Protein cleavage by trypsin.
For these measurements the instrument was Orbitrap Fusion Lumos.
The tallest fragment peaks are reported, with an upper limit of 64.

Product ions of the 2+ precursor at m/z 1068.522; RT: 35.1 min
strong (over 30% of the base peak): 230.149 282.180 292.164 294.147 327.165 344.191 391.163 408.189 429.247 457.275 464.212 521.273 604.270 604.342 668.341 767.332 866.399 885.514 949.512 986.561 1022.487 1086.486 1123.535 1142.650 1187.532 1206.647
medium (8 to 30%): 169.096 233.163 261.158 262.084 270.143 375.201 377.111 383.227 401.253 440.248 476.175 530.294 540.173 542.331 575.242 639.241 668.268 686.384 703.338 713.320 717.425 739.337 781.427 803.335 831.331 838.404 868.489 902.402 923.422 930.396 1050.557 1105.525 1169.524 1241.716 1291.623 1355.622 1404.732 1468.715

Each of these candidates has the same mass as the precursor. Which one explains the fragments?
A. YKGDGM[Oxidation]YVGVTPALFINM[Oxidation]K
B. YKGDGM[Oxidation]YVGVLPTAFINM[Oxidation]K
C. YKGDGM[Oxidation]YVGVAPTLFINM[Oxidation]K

YKGDGM[Oxidation]YVGVTPALFINM[Oxidation]K, choice A. The number of matched b and y ions is 17 for A, 13 for B and 15 for C.

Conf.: confident
Fragment annotation:
230.15: y2-CH4SO
270.14: internal TPA
282.18: internal PAL
292.16: b2
294.15: y2
344.19: y3-CH4SO
375.20: internal FIN
377.11: internal GDGM[Oxidation]
383.23: internal TPAL
391.16: y3-NH3
408.19: y3
429.25: internal PALF
457.28: y4-CH4SO
464.21: b4
521.27: y4
542.33: internal PALFI
604.27: b6-CH4SO
604.34: y5-CH4SO
668.27: b6
668.34: y5
717.43: y6-CH4SO
767.33: b7-CH4SO
781.43: y6
803.34: a7
831.33: b7
866.40: b8-CH4SO
885.51: y8-CH4SO
902.40: a8
923.42: b9-CH4SO
930.40: b8
949.51: y8
986.56: y9-CH4SO
1022.49: b10-CH4SO
1050.56: y9
1086.49: b10
1123.54: b11-CH4SO
1142.65: y11-CH4SO
1169.52: b11-H2O
1187.53: b11
1206.65: y11
1241.72: y12-CH4SO
1291.62: b13-CH4SO
1355.62: b13
1468.72: b14